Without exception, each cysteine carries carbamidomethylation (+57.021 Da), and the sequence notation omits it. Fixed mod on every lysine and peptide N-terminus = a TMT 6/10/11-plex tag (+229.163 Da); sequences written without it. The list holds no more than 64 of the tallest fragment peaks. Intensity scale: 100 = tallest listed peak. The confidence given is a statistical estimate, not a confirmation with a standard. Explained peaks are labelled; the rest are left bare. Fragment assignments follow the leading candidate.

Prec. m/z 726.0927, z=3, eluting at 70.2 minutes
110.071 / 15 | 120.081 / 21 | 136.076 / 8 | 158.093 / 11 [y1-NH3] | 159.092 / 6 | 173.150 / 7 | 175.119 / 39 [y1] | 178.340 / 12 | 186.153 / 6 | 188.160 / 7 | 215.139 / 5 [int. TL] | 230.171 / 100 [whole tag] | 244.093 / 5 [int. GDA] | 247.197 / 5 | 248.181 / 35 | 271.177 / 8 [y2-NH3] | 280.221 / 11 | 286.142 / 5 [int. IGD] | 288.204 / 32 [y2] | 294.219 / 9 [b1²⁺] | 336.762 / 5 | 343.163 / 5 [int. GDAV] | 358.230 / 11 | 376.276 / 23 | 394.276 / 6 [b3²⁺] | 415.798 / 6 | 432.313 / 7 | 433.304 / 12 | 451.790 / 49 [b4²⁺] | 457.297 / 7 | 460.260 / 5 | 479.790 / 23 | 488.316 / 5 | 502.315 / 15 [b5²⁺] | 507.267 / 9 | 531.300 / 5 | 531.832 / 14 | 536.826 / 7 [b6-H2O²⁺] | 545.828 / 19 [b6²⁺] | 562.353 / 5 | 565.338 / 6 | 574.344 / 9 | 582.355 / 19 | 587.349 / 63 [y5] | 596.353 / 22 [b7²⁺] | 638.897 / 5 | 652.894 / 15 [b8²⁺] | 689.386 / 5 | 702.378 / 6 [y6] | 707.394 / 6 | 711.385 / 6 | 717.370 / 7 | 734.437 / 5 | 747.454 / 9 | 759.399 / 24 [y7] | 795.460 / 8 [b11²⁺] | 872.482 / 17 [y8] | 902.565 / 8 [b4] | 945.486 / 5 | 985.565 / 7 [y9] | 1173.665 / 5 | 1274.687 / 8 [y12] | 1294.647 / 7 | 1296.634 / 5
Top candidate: KLSDTSTLIGDAVELR, 99%
Modifications: only the fixed ones; Intensity explained: 57%; Backbone bonds with an ion: 12 of 15; Protein match: Titin (TTN, Q8WZ42); Position in protein: 7483-7498; Protein's organism: Homo sapiens; Observed mass: 2175.256 Da; Order not shown by the fragments: L2-S3, A12-E14

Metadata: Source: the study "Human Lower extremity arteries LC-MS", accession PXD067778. Taxon: Homo sapiens. Protease used: trypsin. Recorded with HCD fragmentation (instrument: TripleTOF 5600).